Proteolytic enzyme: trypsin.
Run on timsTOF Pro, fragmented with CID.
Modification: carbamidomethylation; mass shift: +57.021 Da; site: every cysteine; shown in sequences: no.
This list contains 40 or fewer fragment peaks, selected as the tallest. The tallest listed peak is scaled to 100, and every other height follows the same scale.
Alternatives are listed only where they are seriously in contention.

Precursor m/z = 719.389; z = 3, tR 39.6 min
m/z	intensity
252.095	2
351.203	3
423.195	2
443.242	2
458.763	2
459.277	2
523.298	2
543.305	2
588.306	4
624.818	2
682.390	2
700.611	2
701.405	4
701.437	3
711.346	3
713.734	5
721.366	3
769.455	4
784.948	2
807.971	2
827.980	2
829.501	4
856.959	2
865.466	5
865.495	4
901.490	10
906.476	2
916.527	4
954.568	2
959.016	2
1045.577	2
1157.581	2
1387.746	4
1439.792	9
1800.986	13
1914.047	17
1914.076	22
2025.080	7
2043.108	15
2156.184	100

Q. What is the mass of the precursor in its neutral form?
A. 2155.145 Da, the result of (m/z minus 1.00728) times 3.

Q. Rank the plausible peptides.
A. LELADKVNVEESKINIGER - 99%

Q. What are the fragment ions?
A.
588.306,y5
701.405,y6
351.203,y6^2
829.501,y7
916.527,y8
458.763,y8^2
1045.577,y9
523.298,y9^2
1387.746,y12
865.466,y15^2
1800.986,y16
1914.047,y17
2043.108,y18
769.455,b7
784.948,b14^2
1157.581,y10-NH3
856.959,y15-NH3^2
2025.080,y18-H2O
865.495,b8-H2O
713.734,p-NH3^3
2156.184,p

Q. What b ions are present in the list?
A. b7 and b14.

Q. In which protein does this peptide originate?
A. Co-chaperone protein p23-1 (P23-1, Q8L7U4), residues 55 to 73 (shared; other genes: 3).

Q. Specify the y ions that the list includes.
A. y5, y6, y7, y8, y9, y12, y15, y16, y17 and y18.

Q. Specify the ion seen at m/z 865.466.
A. m/z 865.466 represents y15^2, namely the last 15 residues (DKVNVEESKINIGER), charge 2+.